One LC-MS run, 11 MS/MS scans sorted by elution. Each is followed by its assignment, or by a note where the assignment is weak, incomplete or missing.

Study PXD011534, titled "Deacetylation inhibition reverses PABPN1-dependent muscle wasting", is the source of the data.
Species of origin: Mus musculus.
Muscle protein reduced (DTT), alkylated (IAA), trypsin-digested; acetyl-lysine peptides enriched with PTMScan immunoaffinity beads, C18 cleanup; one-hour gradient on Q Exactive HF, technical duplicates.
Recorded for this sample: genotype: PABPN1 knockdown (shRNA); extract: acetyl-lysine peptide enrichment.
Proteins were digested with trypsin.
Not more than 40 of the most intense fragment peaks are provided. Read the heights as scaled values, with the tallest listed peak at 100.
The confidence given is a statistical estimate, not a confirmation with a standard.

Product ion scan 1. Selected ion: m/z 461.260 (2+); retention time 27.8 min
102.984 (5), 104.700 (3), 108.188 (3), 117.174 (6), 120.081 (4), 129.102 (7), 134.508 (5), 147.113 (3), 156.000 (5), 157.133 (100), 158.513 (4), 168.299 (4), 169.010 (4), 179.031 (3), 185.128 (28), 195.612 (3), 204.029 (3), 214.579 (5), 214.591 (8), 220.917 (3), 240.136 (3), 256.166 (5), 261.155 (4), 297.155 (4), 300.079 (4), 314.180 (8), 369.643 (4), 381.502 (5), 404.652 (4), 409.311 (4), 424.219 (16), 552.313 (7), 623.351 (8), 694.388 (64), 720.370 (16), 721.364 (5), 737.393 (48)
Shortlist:
1. AIAAK[+42.0106]YNK with an M+1 precursor: 85%
Chemical formula: C42H69N11O12
From protein: Aldo-keto reductase family 1 member B1 (Akr1b1, P45376)
Protein's organism: Mus musculus
Measured neutral mass: 920.505 Da (M+1 peak)
Explained peaks: 157.13 is a2 | 185.13 is b2 | 424.22 is y3 | 129.10 is y1-H2O | 256.17 is b3 | 261.16 is y2 | 147.11 is y1

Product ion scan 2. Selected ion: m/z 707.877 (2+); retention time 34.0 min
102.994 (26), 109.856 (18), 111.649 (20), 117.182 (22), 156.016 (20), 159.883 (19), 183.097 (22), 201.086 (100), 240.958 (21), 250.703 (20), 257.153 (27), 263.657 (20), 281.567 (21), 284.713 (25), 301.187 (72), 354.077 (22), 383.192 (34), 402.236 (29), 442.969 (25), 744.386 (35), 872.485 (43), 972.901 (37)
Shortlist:
1. AEVTVK[+42.0106]VQDTPGK with an M+1 precursor: 75%
Measured neutral mass: 1413.739 Da (M+1 peak)
Explained peaks: 201.09 is b2 | 301.19 is y3 | 744.39 is y7 | 383.19 is b4-H2O | 402.24 is y4

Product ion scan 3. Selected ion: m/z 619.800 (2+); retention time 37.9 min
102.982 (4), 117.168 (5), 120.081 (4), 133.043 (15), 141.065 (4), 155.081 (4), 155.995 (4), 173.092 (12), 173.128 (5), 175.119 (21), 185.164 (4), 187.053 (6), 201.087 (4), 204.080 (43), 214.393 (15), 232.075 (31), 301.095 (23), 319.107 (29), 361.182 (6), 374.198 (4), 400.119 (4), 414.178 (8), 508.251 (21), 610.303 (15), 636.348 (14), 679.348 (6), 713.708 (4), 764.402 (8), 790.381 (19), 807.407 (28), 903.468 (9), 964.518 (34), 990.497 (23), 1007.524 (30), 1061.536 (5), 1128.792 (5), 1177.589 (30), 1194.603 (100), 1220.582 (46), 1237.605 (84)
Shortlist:
1. C[+57.0215]ASIQK[+43.0058]FGER: 85%
Chemical formula: C51H83N17O17S
Measured neutral mass: 1237.585 Da
Explained peaks: 204.08 is a2 | 232.08 is b2 | 1007.52 is y8 | 319.11 is b3 | 807.41 is y6 | 301.10 is b3-H2O | 990.50 is y8-NH3 | 508.25 is y4 | 175.12 is y1 | 790.38 is y6-NH3 | 133.04 is a1 | 903.47 is y7-NH3 | 414.18 is b4-H2O | 361.18 is y3 | 679.35 is y5 | 1061.54 is y9-NH3 | 120.08 is imm. F

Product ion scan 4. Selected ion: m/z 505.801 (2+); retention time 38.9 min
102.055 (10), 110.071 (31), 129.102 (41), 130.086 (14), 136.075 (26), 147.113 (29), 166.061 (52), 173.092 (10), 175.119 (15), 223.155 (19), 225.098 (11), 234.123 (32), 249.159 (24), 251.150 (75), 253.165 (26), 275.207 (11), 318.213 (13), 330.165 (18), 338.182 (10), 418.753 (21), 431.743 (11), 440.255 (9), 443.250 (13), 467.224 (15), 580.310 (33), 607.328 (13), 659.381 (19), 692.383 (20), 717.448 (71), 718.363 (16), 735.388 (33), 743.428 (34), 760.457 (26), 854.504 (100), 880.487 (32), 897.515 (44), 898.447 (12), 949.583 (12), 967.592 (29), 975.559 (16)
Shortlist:
1. IHSEILK[+43.0058]K: 85%
Chemical formula: C45H79N13O13
Measured neutral mass: 1009.587 Da
Explained peaks: 251.15 is b2 | 897.52 is y7 | 129.10 is y1-H2O | 743.43 is y6-NH3 | 580.31 is b5 | 880.49 is y7-NH3 | 110.07 is imm. H | 147.11 is y1 | 760.46 is y6 | 223.16 is a2 | 330.17 is internal SEI | 467.22 is b4 | 130.09 is y1-NH3 | 443.25 is internal SEIL | 318.21 is y2 | 338.18 is b3 | 102.06 is imm. E | 440.26 is y7-H2O^2+

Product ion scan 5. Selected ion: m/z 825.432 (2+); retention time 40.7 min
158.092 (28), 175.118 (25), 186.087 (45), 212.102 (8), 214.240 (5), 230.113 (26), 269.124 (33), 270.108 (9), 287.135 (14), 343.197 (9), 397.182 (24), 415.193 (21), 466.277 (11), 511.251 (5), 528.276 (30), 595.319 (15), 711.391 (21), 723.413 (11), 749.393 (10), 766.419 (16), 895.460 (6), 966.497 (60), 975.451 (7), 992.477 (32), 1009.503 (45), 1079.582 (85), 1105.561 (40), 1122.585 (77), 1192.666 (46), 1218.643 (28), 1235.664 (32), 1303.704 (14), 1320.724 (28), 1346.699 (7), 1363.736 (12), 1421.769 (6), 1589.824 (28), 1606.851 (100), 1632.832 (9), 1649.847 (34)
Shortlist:
1. NATQILNEK[+43.0058]EYKR: 90%
Chemical formula: C70H116N22O24
Measured neutral mass: 1648.849 Da
Explained peaks: 1122.59 is y8 | 186.09 is b2 | 1009.50 is y7 | 1105.56 is y8-NH3 | 1649.85 is p | 269.12 is b3-H2O | 1235.66 is y9 | 992.48 is y7-NH3 | 528.28 is b5 | 158.09 is a2 | 1218.64 is y9-NH3 | 230.11 is internal TQ | 175.12 is y1 | 397.18 is b4-H2O | 415.19 is b4 | 766.42 is y5 | 595.32 is y4 | 287.14 is b3 | 1363.74 is y10 | 466.28 is y3 | 749.39 is y5-NH3 | 343.20 is internal TQI | 270.11 is b3-NH3 | 212.10 is internal TQ-H2O | 1346.70 is y10-NH3 | 895.46 is y6 | 511.25 is b5-NH3

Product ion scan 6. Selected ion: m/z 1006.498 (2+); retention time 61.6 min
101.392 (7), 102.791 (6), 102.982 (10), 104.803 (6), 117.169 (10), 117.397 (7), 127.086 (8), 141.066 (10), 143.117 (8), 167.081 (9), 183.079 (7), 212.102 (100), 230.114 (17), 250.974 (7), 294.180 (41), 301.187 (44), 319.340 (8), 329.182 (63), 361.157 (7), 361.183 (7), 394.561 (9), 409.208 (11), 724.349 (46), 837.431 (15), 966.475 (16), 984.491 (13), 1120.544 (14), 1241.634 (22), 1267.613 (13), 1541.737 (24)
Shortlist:
1. GTAVVN[+0.9840]GEFK[+42.0106]ELSLDDFK: 65%
2. GTAVVNGEFK[+42.0106]ELSLDDFK with an M+1 precursor: 25%
Either deamidation, or the instrument picked a heavier isotope.
Measured neutral mass: 2010.981 Da
Explained peaks (first sequence): 212.10 is b3-H2O | 329.18 is b4 | 724.35 is y6 | 301.19 is a4 | 294.18 is y2 | 230.11 is b3 | 966.48 is y8 | 837.43 is y7 | 409.21 is y3 | 141.07 is b2-H2O | 143.12 is imm. K(ac)

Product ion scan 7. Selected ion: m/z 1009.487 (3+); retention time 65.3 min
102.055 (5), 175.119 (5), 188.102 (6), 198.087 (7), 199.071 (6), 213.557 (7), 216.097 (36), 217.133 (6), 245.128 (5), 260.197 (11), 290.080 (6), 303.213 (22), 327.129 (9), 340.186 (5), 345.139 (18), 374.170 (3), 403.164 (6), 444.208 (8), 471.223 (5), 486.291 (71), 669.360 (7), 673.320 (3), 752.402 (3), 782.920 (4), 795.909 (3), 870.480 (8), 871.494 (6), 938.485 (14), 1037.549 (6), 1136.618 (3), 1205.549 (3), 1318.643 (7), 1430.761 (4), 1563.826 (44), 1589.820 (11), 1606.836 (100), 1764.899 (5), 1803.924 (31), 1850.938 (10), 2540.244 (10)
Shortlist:
1. NTEVSLEC[+57.0215]ELSGTPPFEVVWYK[+43.0058]DKR: 40%
Measured neutral mass: 3025.439 Da
Explained peaks: 1606.84 is y12 | 216.10 is b2 | 303.21 is y2 | 345.14 is b3 | 938.49 is y6 | 1589.82 is y12-NH3 | 327.13 is b3-H2O | 444.21 is b4 | 198.09 is b2-H2O | 669.36 is internal PPFEVV | 188.10 is a2 | 199.07 is b2-NH3 | 290.08 is internal EC[+57.0215] | 1037.55 is y7 | 217.13 is internal PF-CO | 403.16 is internal LEC[+57.0215] | 102.06 is imm. E | 471.22 is internal PPFE | 245.13 is internal PF | 175.12 is y1 | 1764.90 is y14 | 1136.62 is y8 | 374.17 is internal PFE | 752.40 is y5

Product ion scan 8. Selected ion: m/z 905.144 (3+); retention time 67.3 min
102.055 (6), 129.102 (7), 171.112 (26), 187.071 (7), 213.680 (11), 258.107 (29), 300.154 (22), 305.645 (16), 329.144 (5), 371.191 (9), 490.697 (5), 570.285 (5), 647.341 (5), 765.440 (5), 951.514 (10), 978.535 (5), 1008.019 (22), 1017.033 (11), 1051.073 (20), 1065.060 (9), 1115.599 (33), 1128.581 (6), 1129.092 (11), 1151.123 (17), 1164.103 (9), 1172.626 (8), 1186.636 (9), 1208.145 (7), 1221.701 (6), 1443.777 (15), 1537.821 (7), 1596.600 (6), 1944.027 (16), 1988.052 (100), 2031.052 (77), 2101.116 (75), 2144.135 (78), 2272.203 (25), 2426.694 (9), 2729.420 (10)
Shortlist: none found
Measured neutral mass: 2712.410 Da

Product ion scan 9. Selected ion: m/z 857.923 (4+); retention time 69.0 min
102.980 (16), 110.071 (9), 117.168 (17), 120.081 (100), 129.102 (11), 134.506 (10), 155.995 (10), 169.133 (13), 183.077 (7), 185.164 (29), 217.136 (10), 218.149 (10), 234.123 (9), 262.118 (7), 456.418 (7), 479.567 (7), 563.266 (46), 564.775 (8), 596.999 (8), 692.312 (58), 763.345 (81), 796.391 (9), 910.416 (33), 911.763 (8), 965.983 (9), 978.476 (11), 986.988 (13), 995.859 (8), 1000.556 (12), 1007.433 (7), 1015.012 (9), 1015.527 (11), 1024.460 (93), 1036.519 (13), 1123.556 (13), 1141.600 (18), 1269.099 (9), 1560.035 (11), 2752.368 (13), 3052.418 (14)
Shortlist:
1. LVEK[+42.0106]FLEEAKN[+0.9840]HYQAEVFSVNFAESEEAK: 65%
2. LVEK[+42.0106]FLEEAKNHYQ[+0.9840]AEVFSVNFAESEEAK: 20%
Measured neutral mass: 3427.663 Da
Explained peaks (first sequence): 120.08 is imm. F | 1024.46 is y9 | 763.35 is y7 | 692.31 is y6 | 563.27 is y5 | 910.42 is y8 | 185.16 is a2 | 986.99 is b16^2+ | 1036.52 is b17^2+ | 978.48 is b16-NH3^2+ | 129.10 is y1-H2O | 218.15 is y2 | 234.12 is internal NF-CO | 110.07 is imm. H | 1007.43 is y9-NH3 | 262.12 is internal NF

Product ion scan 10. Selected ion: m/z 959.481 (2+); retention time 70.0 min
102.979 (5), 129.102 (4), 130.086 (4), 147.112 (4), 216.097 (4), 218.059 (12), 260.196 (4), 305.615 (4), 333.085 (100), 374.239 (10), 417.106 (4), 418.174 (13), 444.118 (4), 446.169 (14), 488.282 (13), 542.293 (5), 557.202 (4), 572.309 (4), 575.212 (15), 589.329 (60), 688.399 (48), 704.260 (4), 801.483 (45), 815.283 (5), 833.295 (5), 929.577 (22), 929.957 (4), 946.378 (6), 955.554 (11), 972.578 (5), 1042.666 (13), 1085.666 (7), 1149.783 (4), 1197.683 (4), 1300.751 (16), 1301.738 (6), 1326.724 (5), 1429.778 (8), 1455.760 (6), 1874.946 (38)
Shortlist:
1. C[+57.0215]GDLEEELK[+42.0106]IVTNNLK with an M+1 precursor: 99%
Chemical formula: C81H137N21O30S
From protein: Tropomyosin beta chain (Tpm2, P58774)
Protein's organism: Mus musculus
Measured neutral mass: 1916.947 Da (M+1 peak)
Explained peaks: 333.09 is b3 | 589.33 is y5 | 688.40 is y6 | 801.48 is y7 | 575.21 is b5 | 446.17 is b4 | 418.17 is a4 | 488.28 is y4 | 218.06 is b2 | 374.24 is y3 | 946.38 is b8 | 815.28 is b7-H2O | 833.30 is b7 | 260.20 is y2 | 557.20 is b5-H2O | 129.10 is y1-H2O | 147.11 is y1 | 216.10 is internal TN | 704.26 is b6 | 130.09 is y1-NH3 | 572.31 is y5-NH3

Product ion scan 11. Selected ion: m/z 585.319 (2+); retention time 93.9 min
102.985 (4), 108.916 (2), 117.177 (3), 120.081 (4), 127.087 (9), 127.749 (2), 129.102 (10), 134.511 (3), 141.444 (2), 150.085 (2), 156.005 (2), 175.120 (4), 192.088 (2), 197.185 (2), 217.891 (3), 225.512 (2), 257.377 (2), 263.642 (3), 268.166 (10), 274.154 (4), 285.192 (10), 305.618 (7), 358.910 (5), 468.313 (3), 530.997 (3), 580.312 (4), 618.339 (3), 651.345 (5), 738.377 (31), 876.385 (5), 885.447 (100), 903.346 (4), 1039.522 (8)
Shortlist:
1. LK[+42.0106]FSAYLER with an M+1 precursor: 99%
Chemical formula: C55H85N13O15
From protein: Glycogen phosphorylase, muscle form (Pygm, Q9WUB3)
Protein's organism: Mus musculus
Measured neutral mass: 1168.623 Da (M+1 peak)
Explained peaks: 885.45 is y7 | 738.38 is y6 | 651.35 is y5 | 580.31 is y4 | 120.08 is imm. F | 175.12 is y1